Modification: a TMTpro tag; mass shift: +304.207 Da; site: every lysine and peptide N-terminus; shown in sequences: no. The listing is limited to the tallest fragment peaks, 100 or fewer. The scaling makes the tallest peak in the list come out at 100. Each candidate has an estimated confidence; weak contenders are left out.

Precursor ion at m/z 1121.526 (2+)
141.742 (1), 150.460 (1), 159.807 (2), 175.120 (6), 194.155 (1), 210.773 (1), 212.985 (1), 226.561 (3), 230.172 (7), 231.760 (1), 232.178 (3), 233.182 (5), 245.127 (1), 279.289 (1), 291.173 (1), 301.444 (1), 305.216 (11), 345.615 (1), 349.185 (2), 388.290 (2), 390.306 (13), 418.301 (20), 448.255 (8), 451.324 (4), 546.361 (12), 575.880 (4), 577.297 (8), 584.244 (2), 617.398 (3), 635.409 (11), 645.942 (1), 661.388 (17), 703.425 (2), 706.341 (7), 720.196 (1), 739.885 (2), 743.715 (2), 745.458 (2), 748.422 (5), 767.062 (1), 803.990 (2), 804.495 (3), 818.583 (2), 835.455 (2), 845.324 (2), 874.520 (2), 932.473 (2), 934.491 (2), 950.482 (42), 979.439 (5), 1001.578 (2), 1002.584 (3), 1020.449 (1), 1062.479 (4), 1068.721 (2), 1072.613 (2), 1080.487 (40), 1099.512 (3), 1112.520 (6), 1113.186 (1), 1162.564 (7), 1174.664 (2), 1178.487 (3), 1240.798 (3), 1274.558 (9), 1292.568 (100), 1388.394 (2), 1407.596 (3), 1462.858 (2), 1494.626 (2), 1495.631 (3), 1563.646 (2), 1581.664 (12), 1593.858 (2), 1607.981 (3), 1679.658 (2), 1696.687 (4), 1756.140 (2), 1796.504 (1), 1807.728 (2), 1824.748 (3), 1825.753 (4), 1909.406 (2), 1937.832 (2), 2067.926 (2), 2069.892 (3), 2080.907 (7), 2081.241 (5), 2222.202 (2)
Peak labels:
* 175.120 = y1 +R
* 349.185 = y3 +SS
* 448.255 = y4 +V
* 577.297 = y5 +E
* 706.341 = y6 +E
* 979.439 = y9 +GSE
* 1080.487 = y10 +T
* 1292.568 = y12 +PD
* 1407.596 = y13 +D
* 1494.626 = y14 +S
* 1581.664 = y15 +S
* 1696.687 = y16 +D
* 1824.748 = y17 +Q
* 418.301 = b1 +L
* 546.361 = b2 +Q
* 661.388 = b3 +D
* 748.422 = b4 +S
* 835.455 = b5 +S
* 950.482 = b6 +D
* 1162.564 = b8 +PD
* 2067.926 = b17
* 245.127 = y2-17
* 1062.479 = y10-18
* 1178.487 = y11-17
* 1274.558 = y12-18
* 1563.646 = y15-18
* 1679.658 = y16-17
* 1807.728 = y17-17
* 932.473 = b6-18
* 390.306 = a1
* 1112.520 = p-18^2
* 305.216 = cleaved tag
* 1495.631 = y14 M+1
* 1825.753 = y17 M+1
Best candidate: LQDSSDPDTGSEEEVSSR
Probability correct: 99%
Modifications: only the fixed ones
Elemental formula: C83[13C]7H145N23[15N]2O41
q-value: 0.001
Protein: Rho guanine nucleotide exchange factor 2 (Arhgef2, Q60875)
Protein positions: 936-953
Order not fixed by the main ion series: P7-D8, G10-E12
Probably mixed in: IQAQQQATKPSK (2+), giving y1 451.324, b3 617.398, y3 635.409, b4 745.458, b6 1001.578, b7 1072.613

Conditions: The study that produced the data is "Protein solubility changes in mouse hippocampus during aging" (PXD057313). The material is from Mus musculus. Hippocampal tissue fractions run on short gels, in-gel trypsin digestion, TMT18-plex labelling, pooled, basic pH RP fractionation, nano C18 90 min gradient LC-MS/MS on Orbitrap Exploris 480, data-dependent HCD. Conditions of this sample: run type: fraction series; material: hippocampus; fraction: 12. Enzymatic digestion was performed using trypsin. Note that the data were acquired on Orbitrap Exploris 480 with HCD fragmentation.